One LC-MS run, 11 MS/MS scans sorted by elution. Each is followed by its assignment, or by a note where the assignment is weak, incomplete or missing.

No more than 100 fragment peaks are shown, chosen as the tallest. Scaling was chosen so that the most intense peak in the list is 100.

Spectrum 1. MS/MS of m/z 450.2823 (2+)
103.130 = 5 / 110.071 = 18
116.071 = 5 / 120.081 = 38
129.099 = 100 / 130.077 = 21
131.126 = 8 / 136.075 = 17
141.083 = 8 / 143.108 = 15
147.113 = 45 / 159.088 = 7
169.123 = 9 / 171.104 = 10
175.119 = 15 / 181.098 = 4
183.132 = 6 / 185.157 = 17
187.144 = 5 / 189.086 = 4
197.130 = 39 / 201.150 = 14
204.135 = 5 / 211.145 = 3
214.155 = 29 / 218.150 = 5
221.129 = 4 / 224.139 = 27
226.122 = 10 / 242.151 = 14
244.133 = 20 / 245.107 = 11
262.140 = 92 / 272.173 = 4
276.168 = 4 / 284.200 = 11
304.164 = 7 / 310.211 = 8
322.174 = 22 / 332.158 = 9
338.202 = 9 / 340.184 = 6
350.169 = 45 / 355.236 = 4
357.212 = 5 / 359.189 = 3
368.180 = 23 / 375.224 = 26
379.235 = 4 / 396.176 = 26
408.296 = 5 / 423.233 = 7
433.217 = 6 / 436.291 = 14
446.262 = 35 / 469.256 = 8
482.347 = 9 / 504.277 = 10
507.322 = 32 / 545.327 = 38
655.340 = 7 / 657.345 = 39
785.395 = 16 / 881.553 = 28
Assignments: 262.140 [y2], 147.113 [y1], 545.327 [y5], 446.262 [y4], 507.322 [b5-H2O], 214.155 [a2], 224.139 [b2-H2O], 375.224 [y3], 242.151 [b2], 436.291 [b4-H2O], 284.200 [int IVA], 338.202 [b3-NH3], 357.212 [y3-H2O], 355.236 [b3]
Peptide call: QLIVAIN[+0.9840]K, probability 0.99
Formula: C41H74N10O12
Error: +1.4 ppm
Matched intensity: 35%
Bonds covered: 6 of 7
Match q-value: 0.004

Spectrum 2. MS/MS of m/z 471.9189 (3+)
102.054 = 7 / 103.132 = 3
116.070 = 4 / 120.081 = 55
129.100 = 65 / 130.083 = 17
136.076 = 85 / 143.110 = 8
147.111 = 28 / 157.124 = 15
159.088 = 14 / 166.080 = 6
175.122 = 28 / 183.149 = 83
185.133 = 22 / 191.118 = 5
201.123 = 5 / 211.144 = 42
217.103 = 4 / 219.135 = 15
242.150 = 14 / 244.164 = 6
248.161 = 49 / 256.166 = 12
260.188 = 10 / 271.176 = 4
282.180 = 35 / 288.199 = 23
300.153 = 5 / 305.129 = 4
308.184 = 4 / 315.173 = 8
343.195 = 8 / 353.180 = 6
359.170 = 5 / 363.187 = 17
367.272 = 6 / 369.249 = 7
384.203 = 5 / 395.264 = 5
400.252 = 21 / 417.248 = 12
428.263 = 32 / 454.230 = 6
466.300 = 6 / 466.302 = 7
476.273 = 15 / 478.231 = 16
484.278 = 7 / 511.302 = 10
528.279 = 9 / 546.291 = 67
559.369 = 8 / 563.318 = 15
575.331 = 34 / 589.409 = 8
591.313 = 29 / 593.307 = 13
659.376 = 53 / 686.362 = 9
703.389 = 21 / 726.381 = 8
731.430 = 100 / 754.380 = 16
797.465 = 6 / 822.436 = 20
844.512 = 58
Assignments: 136.076 [Y immonium], 546.291 [y4], 659.376 [y5], 591.313 [b5], 175.122 [y1], 288.199 [y2], 822.436 [y6], 754.380 [b6], 478.231 [b4], 563.318 [a5], 417.248 [y3], 528.279 [y4-H2O], 726.381 [a6], 102.054 [E immonium], 271.176 [y2-NH3]
Peptide call: KADYIYIEEIR isolated at M+1, probability 0.99
Formula: C65H101N15O20
Matched intensity: 29%
Bonds covered: 7 of 10
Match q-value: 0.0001

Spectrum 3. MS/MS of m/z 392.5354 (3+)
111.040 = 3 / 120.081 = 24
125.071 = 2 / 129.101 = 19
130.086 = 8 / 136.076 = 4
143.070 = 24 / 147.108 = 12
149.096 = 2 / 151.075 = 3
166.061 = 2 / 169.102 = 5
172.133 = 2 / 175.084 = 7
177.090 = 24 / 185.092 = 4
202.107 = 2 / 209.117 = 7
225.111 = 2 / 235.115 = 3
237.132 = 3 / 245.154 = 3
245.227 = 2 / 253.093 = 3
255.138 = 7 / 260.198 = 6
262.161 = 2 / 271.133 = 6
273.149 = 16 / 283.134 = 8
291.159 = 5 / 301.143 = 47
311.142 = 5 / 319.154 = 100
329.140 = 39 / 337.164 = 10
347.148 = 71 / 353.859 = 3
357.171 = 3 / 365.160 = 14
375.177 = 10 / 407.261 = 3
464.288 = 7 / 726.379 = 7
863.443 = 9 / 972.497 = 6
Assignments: 347.148 [b6-H2O++], 120.081 [F immonium], 129.101 [y1-H2O], 863.443 [y7], 130.086 [y1-NH3], 464.288 [y4], 726.379 [y6], 260.198 [y2], 185.092 [a2], 407.261 [y3], 353.859 [y9+++], 225.111 [b4++]
Peptide call: DPVHDFGFLK isolated at M+1, probability 0.99
Formula: C56H79N13O15
Matched intensity: 29%
Bonds covered: 6 of 9
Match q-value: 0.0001

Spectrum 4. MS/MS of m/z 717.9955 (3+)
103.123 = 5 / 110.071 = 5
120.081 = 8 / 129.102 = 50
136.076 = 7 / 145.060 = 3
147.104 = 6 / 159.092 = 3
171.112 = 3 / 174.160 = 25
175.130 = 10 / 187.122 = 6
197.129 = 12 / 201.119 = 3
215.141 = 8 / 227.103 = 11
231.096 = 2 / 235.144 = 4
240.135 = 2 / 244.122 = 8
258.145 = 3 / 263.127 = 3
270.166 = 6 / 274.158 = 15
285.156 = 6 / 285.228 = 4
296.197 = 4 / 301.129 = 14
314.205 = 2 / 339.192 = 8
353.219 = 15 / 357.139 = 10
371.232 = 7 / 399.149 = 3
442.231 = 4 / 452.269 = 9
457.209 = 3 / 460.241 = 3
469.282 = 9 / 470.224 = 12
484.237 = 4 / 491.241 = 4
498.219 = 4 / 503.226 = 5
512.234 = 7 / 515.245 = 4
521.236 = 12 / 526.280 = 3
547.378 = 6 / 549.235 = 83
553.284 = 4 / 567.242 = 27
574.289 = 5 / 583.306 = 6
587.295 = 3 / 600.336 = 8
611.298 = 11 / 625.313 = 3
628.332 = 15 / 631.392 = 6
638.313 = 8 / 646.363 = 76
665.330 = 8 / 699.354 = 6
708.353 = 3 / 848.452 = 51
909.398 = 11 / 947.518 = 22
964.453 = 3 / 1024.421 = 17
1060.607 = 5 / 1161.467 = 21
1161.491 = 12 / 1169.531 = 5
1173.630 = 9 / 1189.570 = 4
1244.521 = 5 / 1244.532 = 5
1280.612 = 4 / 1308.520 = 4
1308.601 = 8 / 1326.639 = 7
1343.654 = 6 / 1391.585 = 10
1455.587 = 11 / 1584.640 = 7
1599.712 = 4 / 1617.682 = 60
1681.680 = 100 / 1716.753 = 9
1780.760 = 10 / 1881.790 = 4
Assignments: 1681.680 [y13], 1617.682 [y13-CH4SO], 129.102 [a2], 1024.421 [y8], 353.219 [b4-H2O], 1161.491 [y9], 1455.587 [y11], 909.398 [y7], 1391.585 [y11-CH4SO], 1780.760 [y14], 1716.753 [y14-CH4SO], 665.330 [y5], 120.081 [F immonium], 1584.640 [y12], 371.232 [b4], 110.071 [H immonium], 1244.521 [y10-CH4SO], 1308.520 [y10], 1881.790 [y15]
Peptide call: GVITVPEFM[+15.9949]HDEDDFEVR isolated at M+1, probability 0.99
Formula: C94H139N23O33S
Matched intensity: 33%
Bonds covered: 10 of 17
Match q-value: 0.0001

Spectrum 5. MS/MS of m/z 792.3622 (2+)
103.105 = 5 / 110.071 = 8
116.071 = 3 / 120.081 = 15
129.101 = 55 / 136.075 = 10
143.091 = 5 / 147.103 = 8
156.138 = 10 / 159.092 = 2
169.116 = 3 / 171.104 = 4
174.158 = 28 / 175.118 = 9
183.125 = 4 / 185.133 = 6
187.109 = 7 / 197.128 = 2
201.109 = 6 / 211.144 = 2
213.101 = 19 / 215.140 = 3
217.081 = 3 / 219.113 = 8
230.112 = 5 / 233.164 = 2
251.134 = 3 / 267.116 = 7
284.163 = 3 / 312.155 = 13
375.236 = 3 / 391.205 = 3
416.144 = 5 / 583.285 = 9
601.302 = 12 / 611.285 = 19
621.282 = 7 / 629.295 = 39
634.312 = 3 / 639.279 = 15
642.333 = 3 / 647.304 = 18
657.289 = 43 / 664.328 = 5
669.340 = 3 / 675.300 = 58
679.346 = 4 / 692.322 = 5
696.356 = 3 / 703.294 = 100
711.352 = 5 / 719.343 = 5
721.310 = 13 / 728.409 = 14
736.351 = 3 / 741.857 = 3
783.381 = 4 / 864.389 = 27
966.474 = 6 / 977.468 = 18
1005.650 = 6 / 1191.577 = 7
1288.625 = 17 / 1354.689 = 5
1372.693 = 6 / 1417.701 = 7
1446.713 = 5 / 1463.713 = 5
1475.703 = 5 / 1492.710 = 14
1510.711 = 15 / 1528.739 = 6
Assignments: 864.389 [y8], 977.468 [y9], 1288.625 [y12], 136.075 [Y immonium], 175.118 [y1], 1191.577 [y11], 267.116 [a2], 719.343 [b6], 375.236 [y3]
Peptide call: YMPDVIAGDMDSIR isolated at M+1, probability 0.60; else something else, probability 0.40

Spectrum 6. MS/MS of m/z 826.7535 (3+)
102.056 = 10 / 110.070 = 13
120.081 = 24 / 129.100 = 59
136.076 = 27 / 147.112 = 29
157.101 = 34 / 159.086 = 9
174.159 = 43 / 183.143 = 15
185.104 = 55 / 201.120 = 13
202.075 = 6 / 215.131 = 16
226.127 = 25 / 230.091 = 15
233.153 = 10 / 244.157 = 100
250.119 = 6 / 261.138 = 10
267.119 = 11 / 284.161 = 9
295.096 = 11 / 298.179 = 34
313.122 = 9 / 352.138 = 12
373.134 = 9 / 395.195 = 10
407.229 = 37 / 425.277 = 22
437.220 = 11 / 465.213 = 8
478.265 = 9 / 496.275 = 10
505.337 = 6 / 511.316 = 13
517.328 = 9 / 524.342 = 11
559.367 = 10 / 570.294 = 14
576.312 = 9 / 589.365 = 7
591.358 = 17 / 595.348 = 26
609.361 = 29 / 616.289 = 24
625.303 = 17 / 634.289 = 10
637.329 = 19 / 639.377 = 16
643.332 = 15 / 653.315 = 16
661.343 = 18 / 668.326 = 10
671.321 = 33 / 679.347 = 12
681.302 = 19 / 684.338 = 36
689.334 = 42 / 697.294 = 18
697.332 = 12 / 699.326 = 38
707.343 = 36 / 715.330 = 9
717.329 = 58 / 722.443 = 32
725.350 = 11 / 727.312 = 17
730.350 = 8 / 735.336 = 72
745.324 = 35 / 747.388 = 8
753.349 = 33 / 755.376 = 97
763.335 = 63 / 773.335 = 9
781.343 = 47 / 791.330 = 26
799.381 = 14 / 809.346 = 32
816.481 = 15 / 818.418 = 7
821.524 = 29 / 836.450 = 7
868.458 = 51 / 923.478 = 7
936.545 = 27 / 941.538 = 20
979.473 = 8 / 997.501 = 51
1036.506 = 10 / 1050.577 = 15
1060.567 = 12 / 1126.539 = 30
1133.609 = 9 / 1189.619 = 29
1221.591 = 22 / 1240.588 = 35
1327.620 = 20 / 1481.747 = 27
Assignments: none
Peptide call: unassigned

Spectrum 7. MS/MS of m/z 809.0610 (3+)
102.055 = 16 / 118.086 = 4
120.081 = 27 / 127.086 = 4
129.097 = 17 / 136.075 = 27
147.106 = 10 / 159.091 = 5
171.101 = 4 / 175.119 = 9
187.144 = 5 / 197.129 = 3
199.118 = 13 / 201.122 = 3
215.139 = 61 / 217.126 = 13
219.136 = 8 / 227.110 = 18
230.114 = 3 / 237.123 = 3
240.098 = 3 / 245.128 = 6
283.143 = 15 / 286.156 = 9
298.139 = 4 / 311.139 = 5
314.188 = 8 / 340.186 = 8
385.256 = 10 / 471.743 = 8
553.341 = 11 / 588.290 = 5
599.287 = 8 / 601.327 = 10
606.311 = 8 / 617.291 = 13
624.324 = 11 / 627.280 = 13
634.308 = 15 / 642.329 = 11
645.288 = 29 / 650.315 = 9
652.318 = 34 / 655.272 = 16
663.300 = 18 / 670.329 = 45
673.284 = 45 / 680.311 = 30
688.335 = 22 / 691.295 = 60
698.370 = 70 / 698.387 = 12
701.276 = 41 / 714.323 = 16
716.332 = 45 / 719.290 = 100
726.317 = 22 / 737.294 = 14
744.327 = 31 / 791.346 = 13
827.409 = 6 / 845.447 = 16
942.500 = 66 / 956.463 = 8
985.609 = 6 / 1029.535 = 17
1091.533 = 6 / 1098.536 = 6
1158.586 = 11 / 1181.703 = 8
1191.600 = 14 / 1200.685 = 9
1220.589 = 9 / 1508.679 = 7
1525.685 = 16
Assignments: 942.500 [y8], 120.081 [F immonium], 136.075 [Y immonium], 1029.535 [y9], 845.447 [y7], 102.055 [E immonium], 283.143 [a2], 698.387 [y6], 1158.586 [y10], 601.327 [y5], 385.256 [y3], 175.119 [y1], 650.315 [b5], 311.139 [b2]
Peptide call: YFPELSATDLEESPFPSEPLR isolated at M+1, probability 0.99
Formula: C111H162N24O37
Matched intensity: 19%
Bonds covered: 10 of 20
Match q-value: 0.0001

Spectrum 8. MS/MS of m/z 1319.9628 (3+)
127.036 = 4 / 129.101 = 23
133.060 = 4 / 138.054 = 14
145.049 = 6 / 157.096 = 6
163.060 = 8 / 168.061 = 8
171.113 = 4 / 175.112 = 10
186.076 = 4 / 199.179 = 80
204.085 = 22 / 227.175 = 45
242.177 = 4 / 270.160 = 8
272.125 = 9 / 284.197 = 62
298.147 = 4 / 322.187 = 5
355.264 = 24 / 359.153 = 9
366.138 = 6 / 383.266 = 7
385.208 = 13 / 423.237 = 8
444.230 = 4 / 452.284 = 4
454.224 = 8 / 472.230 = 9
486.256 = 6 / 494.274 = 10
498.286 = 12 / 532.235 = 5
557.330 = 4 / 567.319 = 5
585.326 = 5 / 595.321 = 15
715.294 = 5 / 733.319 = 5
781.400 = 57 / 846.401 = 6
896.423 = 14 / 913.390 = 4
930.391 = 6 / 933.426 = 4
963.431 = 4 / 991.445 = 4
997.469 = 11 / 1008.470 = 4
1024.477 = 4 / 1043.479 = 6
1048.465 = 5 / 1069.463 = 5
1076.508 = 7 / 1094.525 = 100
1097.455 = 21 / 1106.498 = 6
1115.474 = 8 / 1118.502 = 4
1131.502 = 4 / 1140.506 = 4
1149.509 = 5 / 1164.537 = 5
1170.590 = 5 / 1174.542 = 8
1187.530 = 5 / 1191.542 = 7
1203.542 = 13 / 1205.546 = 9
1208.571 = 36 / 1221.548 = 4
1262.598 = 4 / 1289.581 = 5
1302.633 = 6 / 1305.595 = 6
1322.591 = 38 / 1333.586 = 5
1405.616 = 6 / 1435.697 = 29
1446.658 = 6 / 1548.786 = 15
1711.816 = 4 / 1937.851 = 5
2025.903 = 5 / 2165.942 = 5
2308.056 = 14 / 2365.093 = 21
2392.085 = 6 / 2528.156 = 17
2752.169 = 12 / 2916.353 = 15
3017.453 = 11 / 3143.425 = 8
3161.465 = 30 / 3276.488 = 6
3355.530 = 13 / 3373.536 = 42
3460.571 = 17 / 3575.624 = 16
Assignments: 1094.525 [y9], 199.179 [a2], 284.197 [b3], 781.400 [y6], 227.175 [b2], 3373.536 [y29], 1208.571 [y10], 3161.465 [y27], 1435.697 [y12], 129.101 [int GV-CO], 2365.093 [y20], 2528.156 [y21], 3460.571 [y30], 3575.624 [y31], 595.321 [y5], 1548.786 [y13], 2916.353 [y24], 896.423 [y7], 2308.056 [y19], 385.208 [int IGVD], 3355.530 [y29-H2O], 498.286 [b5], 3017.453 [y25], 997.469 [y8], 494.274 [y4], 359.153 [int GVDS], 1205.546 [b22++], 272.125 [int GVD], 3143.425 [y27-H2O], 423.237 [y3], 1174.542 [y20-NH3++], 383.266 [b4], 1191.542 [y10-NH3], 1076.508 [y9-H2O], 157.096 [int GV], 2392.085 [b22-H2O], 1305.595 [y11-NH3], 3276.488 [y28], 322.187 [y2], 585.326 [b6], 567.319 [b6-H2O], 557.330 [a6], 171.113 [int IG]
Peptide call: IIGVDSPDGSTFQLYGHNEN[+0.9840]TYLINNPTDWTATFR, probability 0.50; else IIGVDSPDGSTFQLYGHN[+0.9840]ENTYLINNPTDWTATFR, probability 0.45

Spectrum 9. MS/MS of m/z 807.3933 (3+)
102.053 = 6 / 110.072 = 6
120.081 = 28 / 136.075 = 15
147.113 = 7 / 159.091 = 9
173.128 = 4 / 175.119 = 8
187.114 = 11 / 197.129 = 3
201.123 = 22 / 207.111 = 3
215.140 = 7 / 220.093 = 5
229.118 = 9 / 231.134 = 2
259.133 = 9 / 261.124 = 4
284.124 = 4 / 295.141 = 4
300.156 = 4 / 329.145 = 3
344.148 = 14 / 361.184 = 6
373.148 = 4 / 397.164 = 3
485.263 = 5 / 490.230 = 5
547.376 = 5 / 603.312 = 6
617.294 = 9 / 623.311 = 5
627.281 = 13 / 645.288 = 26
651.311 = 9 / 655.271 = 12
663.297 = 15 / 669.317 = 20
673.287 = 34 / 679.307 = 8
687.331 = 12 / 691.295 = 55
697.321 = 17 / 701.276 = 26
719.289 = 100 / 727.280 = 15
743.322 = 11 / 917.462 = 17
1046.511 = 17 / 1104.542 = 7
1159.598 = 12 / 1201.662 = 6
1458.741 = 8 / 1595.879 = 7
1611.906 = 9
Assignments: 120.081 [F immonium], 201.123 [a2], 917.462 [y8], 1046.511 [y9], 344.148 [b3], 1159.598 [y10], 743.322 [b6], 229.118 [b2], 159.091 [W immonium], 175.119 [y1], 361.184 [y3], 603.312 [y5], 490.230 [y4], 300.156 [int LEG], 329.145 [int DVN]
Peptide call: DIDVNWFNQQLENISLEGER isolated at M+1, probability 0.98
Formula: C105H159N29O37
Matched intensity: 25%
Bonds covered: 10 of 19
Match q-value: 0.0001

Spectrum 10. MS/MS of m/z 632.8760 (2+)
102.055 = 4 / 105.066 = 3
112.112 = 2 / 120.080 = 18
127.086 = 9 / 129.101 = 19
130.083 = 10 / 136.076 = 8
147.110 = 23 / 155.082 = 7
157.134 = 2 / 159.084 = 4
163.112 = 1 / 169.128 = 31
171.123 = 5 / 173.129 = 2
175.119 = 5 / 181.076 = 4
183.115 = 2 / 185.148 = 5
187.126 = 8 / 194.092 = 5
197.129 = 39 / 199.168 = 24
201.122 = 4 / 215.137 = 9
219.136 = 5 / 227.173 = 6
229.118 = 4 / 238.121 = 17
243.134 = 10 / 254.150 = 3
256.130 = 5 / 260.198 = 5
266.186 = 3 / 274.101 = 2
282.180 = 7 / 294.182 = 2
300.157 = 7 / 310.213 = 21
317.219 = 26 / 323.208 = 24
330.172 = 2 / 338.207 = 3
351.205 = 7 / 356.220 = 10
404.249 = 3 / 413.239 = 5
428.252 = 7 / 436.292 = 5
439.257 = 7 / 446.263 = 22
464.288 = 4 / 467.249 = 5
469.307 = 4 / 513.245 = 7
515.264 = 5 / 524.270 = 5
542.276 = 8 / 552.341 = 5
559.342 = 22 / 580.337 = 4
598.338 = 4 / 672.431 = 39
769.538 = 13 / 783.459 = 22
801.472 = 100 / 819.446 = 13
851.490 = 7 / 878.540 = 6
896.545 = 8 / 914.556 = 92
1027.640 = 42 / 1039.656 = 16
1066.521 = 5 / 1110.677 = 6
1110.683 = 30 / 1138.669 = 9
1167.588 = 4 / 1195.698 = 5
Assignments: 801.472 [y7], 914.556 [y8], 1027.640 [y9], 197.129 [int T[-18.0106]L], 672.431 [y6], 317.219 [y3], 323.208 [a4], 147.110 [y1], 446.263 [y4], 783.459 [y7-H2O], 559.342 [y5], 310.213 [int T[-18.0106]LI], 129.101 [y1-H2O], 238.121 [b3], 243.134 [int IE], 356.220 [int LIE], 127.086 [a2], 215.137 [int IE-CO], 896.545 [y8-H2O], 155.082 [b2], 351.205 [b4], 428.252 [y4-H2O], 439.257 [int T[-18.0106]LIE], 300.157 [int LEG], 1110.677 [y10], 436.292 [a5], 413.239 [int LLEG], 260.198 [y2], 469.307 [int LIEL], 464.288 [b5], 102.055 [E immonium], 338.207 [int LIE-H2O], 294.182 [int PT[-18.0106]L]
Peptide call: GPT[-18.0106]LIELLEGLK, probability 0.85; else something else, probability 0.15
Formula: C59H101N13O17
Error: -5.0 ppm
Matched intensity: 65%
Bonds covered: 10 of 11
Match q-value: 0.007

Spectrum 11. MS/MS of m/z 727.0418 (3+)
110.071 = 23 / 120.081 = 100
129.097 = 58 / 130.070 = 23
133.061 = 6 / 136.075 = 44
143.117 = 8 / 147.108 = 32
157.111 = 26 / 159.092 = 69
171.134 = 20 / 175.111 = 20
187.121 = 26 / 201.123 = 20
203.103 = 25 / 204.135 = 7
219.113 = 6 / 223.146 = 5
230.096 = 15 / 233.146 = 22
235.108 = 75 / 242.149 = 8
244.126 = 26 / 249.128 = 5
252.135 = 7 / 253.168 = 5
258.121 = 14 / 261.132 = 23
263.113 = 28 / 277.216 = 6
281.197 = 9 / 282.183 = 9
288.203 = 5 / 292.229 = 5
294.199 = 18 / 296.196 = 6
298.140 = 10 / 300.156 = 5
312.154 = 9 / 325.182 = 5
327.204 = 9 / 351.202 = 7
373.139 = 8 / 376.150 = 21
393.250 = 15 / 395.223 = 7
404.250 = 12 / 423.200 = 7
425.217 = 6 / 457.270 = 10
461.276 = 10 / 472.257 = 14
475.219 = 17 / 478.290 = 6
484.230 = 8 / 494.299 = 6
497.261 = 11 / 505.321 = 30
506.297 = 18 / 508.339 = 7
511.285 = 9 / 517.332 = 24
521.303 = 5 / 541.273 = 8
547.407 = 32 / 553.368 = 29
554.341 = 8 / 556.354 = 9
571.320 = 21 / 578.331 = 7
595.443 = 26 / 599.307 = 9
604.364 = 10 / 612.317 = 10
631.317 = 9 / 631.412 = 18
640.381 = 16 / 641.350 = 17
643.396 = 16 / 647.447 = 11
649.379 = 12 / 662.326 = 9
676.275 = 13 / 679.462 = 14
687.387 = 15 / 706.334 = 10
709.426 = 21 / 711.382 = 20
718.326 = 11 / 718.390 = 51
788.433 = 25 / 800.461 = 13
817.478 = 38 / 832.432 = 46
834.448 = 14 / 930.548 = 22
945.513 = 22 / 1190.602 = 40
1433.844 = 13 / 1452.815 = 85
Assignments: 120.081 [F immonium], 159.092 [W immonium], 817.478 [y8], 517.332 [y5], 930.548 [y9], 687.387 [y12++], 800.461 [y8-NH3], 404.250 [y4], 457.270 [y9-NH3++], 604.364 [y6], 373.139 [b3], 351.202 [y7-NH3++], 521.303 [y10-NH3++]
Peptide call: NEESFVVWEQIVNSLGSLK isolated at M+1, probability 0.55; else something else, probability 0.45

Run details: For digestion, trypsin was used.